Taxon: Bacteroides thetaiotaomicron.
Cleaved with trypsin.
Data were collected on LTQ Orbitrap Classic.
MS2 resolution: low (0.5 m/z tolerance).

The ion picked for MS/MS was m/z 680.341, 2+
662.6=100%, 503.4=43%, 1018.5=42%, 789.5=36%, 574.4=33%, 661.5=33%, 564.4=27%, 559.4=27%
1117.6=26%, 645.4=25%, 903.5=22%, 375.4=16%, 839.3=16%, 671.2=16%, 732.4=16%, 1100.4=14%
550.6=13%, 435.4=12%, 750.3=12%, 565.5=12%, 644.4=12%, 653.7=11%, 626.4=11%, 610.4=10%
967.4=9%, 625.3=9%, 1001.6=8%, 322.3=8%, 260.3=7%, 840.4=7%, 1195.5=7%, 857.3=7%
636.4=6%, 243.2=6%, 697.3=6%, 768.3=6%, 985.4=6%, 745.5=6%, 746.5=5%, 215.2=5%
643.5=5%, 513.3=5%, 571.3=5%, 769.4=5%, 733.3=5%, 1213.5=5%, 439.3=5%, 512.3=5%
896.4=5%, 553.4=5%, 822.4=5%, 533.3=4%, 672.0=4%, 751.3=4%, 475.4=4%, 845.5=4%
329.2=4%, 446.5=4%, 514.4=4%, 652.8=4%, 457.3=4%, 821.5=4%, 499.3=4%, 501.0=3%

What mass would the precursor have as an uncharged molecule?
By the relation M = (m/z − 1.00728) × 2, M is 1358.667 Da.

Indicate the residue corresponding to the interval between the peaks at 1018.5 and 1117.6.
Here the gap is 99.1, a match for valine (V) with its residue mass of 99.1.

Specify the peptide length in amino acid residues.
A total of 14 residues.

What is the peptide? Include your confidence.
EIVDNGSAAGADIK
Posterior probability: 99%

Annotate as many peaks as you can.
215.2	a_2
260.3	y_2
375.4	y_3
439.3	b_4-H2O
457.3	b_4
503.4	y_5
553.4	b_5-H2O
559.4	y_12 2+
571.3	b_5
574.4	y_6
610.4	b_6-H2O
645.4	y_7
671.2	p-H2O 2+
697.3	b_7-H2O
732.4	y_8
733.3	y_8 isotope
789.5	y_9
896.4	b_10-H2O
903.5	y_10
985.4	b_11
1001.6	y_11-NH3
1018.5	y_11
1100.4	b_12
1117.6	y_12

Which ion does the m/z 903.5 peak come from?
The peak at m/z 903.5 is assigned to y_10, which represents the last 10 residues (NGSAAGADIK), charge 1+.

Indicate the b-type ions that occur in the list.
b4, b5, b11 and b12.